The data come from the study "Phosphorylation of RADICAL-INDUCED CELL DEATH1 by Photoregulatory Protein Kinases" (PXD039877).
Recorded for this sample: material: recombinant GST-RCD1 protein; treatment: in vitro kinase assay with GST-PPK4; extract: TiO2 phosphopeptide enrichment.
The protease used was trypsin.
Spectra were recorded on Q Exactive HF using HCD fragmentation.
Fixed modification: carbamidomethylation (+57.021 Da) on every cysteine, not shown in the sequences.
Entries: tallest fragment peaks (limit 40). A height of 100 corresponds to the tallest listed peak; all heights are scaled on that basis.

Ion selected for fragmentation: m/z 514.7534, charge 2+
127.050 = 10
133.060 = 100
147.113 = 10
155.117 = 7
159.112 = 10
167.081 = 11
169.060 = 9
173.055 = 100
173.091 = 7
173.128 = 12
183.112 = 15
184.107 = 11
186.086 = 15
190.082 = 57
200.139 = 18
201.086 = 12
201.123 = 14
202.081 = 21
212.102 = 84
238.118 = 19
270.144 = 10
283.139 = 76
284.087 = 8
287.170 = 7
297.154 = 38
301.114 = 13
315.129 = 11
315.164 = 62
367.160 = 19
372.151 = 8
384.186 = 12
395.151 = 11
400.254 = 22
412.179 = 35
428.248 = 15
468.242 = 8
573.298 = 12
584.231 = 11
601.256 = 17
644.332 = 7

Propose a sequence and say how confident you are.
LSNLPNAEGN
Probability correct: 0.99
Other contenders: none

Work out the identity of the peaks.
{"y2-NH3": 173.055, "y1": 133.060, "internal PN": 212.102, "internal PNA": 283.139, "b3": 315.164, "y2": 190.082, "b3-H2O": 297.154, "internal PNAE": 412.179, "a4": 400.254, "internal SN": 202.081, "y6": 601.256, "internal NA": 186.086, "b4": 428.248, "b2-H2O": 183.112, "b2": 201.123, "y3-H2O": 301.114, "internal AE": 201.086, "a2": 173.128, "internal NAE": 315.129, "y6-NH3": 584.231, "internal PN-CO": 184.107, "y4-H2O": 372.151, "internal AE-CO": 173.091, "a3": 287.170}

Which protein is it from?
Inactive poly [ADP-ribose] polymerase RCD1 (RCD1, Q8RY59), residues 450 to 459 (other genes whose proteins hold it: 4).